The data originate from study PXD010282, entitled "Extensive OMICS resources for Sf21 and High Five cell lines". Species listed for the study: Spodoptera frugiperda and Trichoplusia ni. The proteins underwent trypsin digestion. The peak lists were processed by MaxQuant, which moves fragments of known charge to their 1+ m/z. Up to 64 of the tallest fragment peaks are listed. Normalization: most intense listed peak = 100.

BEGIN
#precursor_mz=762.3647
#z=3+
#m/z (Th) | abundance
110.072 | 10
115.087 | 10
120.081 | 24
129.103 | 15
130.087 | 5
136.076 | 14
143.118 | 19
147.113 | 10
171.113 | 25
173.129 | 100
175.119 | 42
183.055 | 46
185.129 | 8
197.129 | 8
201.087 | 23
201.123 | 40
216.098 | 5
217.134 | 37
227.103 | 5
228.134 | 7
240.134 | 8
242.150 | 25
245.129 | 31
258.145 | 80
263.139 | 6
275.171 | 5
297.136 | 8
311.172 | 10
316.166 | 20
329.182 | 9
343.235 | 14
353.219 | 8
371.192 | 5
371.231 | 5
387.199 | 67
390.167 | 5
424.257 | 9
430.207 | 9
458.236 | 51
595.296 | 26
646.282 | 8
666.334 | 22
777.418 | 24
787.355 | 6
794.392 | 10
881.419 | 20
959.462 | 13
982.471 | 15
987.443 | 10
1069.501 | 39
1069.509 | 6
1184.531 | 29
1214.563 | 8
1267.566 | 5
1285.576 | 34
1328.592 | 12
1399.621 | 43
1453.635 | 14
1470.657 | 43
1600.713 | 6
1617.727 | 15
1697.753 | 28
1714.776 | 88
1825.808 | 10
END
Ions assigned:
* 175.119 = y1
* 387.199 = y3
* 458.236 = y4
* 595.296 = y5
* 666.334 = y6
* 794.392 = y7
* 881.419 = y8
* 982.471 = y9
* 1069.501 = y10
* 1184.531 = y11
* 1285.576 = y12
* 1399.621 = y13
* 1470.657 = y14
* 1617.727 = y15
* 1714.776 = y16
* 201.123 = b2
* 258.145 = b3
* 371.231 = b4
* 1267.566 = y12-H2O
* 1453.635 = y14-NH3
* 1600.713 = y15-NH3
* 1697.753 = y16-NH3
* 1825.808 = y17-H2O
* 240.134 = b3-H2O
* 353.219 = b4-H2O
* 424.257 = b5-H2O
* 173.129 = a2
* 343.235 = a4
* 143.118 = IG-CO internal
* 171.113 = IG internal
* 185.129 = LA internal
* 201.087 = AE internal
* 216.098 = NT internal
* 217.134 = PF-CO internal
* 227.103 = EP internal
* 242.150 = GLA internal
* 245.129 = PF internal
* 316.166 = PFA internal
* 371.192 = GLAE internal
* 430.207 = PFAN internal
* 646.282 = PFANTD internal
* 110.072 = Imm-H
* 120.081 = Imm-F
Hits: {"SIGLAEPFANTDSTSQAHAPDR": "99%"}
Molecular formula: C96H149N29O36
Explained intensity: 83%
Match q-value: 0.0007
Order taken from the database: S1-I2, A5-E6, P20-D21